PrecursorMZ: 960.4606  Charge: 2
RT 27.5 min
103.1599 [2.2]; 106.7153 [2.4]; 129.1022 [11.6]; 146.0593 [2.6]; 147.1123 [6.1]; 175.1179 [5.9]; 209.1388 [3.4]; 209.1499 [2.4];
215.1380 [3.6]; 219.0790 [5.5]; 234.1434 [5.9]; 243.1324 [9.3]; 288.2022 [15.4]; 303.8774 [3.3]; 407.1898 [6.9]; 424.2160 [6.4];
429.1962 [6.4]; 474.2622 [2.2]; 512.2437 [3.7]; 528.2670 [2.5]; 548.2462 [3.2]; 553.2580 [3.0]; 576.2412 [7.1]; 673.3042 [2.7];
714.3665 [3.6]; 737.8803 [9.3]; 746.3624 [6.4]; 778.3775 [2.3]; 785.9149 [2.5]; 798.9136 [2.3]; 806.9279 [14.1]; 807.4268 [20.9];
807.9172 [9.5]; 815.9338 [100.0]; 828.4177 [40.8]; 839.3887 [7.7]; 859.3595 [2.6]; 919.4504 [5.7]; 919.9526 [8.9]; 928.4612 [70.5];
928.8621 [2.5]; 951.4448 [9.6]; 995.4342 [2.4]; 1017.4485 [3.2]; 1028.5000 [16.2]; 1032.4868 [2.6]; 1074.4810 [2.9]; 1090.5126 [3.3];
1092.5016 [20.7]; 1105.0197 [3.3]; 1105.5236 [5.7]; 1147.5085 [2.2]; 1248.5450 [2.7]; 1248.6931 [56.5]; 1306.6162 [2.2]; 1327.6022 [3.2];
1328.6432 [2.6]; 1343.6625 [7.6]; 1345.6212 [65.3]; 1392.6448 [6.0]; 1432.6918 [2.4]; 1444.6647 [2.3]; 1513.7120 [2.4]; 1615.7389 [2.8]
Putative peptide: LEADVSGRPPPTM(ox)EW(kyn)SK (0.80)
Assigned peaks: y1-H2O at 129.1022 | y1 at 147.1123 | a2 at 215.1380 | y2 at 234.1434 | b2 at 243.1324 | y3-NH3 at 407.1898 | y3 at 424.2160 | b4 at 429.1962 | b5 at 528.2670 | y4 at 553.2580 | y13-CH4SO^2 at 714.3665 | y13^2 at 746.3624 | b8 at 828.4177 | y15^2 at 839.3887 | parent-CH4SO^2 at 928.4612 | parent-H2O^2 at 951.4448 | y8 at 995.4342 | y9-CH4SO at 1028.5000 | y9-H2O at 1074.4810 | y9 at 1092.5016 | y12-CH4SO at 1328.6432 | y12 at 1392.6448 | b14-CH4SO at 1432.6918

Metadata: The sample analysed here came from Homo sapiens. The sample: material: right atrium biopsy; clinical group: mitral valve regurgitation; fraction: 9. The enzyme used for digestion was trypsin. Acquisition details: instrument Q Exactive, fragmentation HCD.